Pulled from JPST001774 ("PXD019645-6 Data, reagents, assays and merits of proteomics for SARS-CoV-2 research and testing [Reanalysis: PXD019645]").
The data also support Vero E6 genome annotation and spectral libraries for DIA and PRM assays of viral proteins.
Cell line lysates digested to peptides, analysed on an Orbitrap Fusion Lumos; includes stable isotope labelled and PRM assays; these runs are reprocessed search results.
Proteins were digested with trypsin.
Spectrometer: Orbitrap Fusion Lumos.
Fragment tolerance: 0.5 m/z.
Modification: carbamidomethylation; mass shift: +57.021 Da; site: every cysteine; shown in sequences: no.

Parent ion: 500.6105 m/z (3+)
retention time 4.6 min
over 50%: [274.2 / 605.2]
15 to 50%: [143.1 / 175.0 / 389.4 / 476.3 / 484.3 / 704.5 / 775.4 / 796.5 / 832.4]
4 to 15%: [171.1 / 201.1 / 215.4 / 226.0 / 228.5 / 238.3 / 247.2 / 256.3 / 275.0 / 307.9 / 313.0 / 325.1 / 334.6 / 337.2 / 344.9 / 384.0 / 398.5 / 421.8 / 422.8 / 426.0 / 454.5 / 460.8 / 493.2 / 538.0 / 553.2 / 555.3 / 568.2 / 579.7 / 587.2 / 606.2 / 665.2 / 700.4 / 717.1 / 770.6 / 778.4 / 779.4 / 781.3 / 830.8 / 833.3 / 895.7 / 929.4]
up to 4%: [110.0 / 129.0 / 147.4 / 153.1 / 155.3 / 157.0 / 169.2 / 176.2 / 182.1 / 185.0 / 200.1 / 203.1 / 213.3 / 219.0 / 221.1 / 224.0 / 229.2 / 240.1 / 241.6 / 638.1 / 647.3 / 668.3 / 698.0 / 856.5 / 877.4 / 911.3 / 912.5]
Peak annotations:
274.2: y2
605.2: y5
704.5: y6
796.5: b8
775.4: y7
476.3: y4
832.4: y8
484.3: b4
175.0: y1
929.4: y9
833.3: y8 M+1
778.4: b8-H2O
606.2: y5 M+1
668.3: b6
229.2: a2
Call: KKNLSPGAVESDVR
Confidence in the match: 99%
Molecular formula: C63H110N20O22
Monoisotopic mass: 1498.8104 Da
Share of listed intensity explained: 51%
Precursor neutral mass: 1498.810 Da